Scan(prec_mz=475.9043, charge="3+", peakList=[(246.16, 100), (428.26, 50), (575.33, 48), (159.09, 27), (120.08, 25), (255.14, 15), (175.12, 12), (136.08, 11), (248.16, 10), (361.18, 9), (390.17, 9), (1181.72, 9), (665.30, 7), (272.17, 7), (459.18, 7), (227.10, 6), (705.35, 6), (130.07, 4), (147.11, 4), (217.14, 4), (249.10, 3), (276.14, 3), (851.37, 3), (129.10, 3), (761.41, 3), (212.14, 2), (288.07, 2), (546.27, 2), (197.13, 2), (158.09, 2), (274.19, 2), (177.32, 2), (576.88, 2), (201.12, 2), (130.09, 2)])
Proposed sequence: M[Oxidation]KPEYWFGVPR (high)
Modified residues: oxidation on M1
Elemental formula: C68H96N16O16S
Calculated mass: 1424.6911 Da
Error: -0.0 ppm
Explained intensity: 58%
Residues whose order the peaks leave open: M1-K2, P3-Y5, G8-V9
Peak labels:
- 120.08: imm(F)
- 136.08: imm(Y)
- 158.09: y1-NH3+
- 159.09: imm(W)
- 175.12: y1+
- 197.13: int(VP)
- 212.14: b2-CH4SO+
- 227.10: int(PE)
- 255.14: y2-NH3+
- 272.17: y2+
- 276.14: b2+
- 390.17: int(PEY)
- 428.26: y4+
- 575.33: y5+
- 665.30: b5+
- 761.41: y6+
- 851.37: b6+

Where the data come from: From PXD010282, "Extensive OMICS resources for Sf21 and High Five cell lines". The study covers Spodoptera frugiperda and Trichoplusia ni. The sample: strain: High Five; material: cells; extract: tryptic peptides, high pH reversed-phase prefractionated; method: MaxQuant Andromeda peak list, HCD FTMS. Digest: trypsin. The software merged each recognised isotope cluster into one peak at charge 1.